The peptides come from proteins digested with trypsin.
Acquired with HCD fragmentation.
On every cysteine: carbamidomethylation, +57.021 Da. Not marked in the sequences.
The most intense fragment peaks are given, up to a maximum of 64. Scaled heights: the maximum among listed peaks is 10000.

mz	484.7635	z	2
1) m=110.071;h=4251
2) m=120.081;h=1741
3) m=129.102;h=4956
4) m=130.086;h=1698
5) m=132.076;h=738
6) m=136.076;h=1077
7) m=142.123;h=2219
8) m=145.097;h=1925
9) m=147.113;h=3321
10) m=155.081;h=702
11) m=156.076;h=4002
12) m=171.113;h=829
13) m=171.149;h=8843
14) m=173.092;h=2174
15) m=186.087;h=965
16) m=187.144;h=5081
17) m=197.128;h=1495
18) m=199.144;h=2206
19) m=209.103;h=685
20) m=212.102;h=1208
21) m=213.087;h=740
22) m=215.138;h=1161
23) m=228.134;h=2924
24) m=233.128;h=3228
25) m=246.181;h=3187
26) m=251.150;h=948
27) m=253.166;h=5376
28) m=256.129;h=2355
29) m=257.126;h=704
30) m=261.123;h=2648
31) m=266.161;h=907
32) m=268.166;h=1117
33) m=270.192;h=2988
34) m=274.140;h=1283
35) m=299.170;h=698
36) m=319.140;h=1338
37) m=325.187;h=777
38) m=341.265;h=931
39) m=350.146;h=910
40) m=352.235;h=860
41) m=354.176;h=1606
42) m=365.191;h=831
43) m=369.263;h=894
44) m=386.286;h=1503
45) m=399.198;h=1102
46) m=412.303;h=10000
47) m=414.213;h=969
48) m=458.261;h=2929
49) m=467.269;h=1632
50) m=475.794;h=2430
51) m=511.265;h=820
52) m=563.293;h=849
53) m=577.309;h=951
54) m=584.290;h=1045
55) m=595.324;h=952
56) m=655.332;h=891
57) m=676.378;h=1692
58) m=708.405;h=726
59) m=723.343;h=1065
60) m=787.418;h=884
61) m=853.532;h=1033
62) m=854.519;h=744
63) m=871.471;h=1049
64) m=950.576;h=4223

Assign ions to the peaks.
147.113 is y1 +K | 246.181 is y2 +V | 458.261 is y4 +PD | 595.324 is y5 +H | 708.405 is y6 +I | 871.471 is y7 +Y | 261.123 is b2 +PY | 511.265 is b4 +IH | 723.343 is b6 +PD | 129.102 is y1-H2O | 130.086 is y1-NH3 | 577.309 is y5-H2O | 233.128 is a2 | 350.146 is internal-HPD | 414.213 is internal-YIH | 110.071 is imm H | 136.076 is imm Y

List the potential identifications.
PYIHPDVK [99%]

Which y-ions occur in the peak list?
y1, y2, y4, y5, y6 and y7.

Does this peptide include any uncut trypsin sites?
Missed sites: 0.